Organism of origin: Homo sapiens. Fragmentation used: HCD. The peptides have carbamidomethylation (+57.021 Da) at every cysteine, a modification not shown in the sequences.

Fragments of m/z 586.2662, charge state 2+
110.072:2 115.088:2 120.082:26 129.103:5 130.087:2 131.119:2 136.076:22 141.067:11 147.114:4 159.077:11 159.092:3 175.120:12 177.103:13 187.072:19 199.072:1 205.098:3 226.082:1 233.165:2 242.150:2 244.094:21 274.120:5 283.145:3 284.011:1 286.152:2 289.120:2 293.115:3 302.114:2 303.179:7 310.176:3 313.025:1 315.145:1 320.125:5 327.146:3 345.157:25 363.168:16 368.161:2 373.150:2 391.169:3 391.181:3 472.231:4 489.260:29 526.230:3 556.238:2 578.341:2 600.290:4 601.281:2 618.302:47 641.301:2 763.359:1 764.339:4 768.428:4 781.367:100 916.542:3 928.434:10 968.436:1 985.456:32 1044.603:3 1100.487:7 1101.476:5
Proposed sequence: ADGFYEWQR [secure, 99%]
Formula: C54H70N14O16 | Theoretical neutral mass: 1170.5094 Da | Intensity explained: 76% | Cleavages seen: 8 of 8 | Protein: Abasic site processing protein HMCES (HMCES, Q96FZ2) | Taxon: Homo sapiens | Order taken from the database: none
Assignments: 120.082 imm(F), 136.076 imm(Y), 159.077 a2+, 159.092 imm(W), 175.120 y1+, 177.103 int. GF-CO, 187.072 b2+, 205.098 int. GF, 226.082 b3-H2O+, 244.094 b3+, 286.152 y2-NH3+, 293.115 int. YE, 303.179 y2+, 315.145 int. WQ, 320.125 int. DGF, 368.161 int. GFY, 373.150 b4-H2O+, 472.231 y3-NH3+, 489.260 y3+, 600.290 y4-H2O+, 601.281 y4-NH3+, 618.302 y4+, 763.359 y5-H2O+, 764.339 y5-NH3+, 781.367 y5+, 928.434 y6+, 968.436 y7-NH3+, 985.456 y7+, 1100.487 y8+